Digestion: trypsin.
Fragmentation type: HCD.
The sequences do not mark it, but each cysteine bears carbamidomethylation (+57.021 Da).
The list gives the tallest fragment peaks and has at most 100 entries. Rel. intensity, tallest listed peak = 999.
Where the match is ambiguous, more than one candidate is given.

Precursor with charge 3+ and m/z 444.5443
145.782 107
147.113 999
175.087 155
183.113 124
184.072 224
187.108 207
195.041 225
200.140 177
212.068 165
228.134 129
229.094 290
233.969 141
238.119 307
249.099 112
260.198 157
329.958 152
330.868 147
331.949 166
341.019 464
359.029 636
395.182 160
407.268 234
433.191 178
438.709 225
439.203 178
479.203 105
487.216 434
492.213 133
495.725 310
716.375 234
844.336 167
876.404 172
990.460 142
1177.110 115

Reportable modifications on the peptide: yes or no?
None to report.

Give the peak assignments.
m/z 147.113: y1
m/z 200.140: internal-NI-CO
m/z 212.068: b2-NH3
m/z 228.134: internal-NI
m/z 229.094: b2
m/z 260.198: y2
m/z 407.268: y3
m/z 438.709: y7²⁺
m/z 487.216: y8-NH3²⁺
m/z 495.725: y8²⁺
m/z 716.375: y6
m/z 876.404: y7
m/z 990.460: y8

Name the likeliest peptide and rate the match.
NNINCGDHFIK [very high]

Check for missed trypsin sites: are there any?
No missed sites.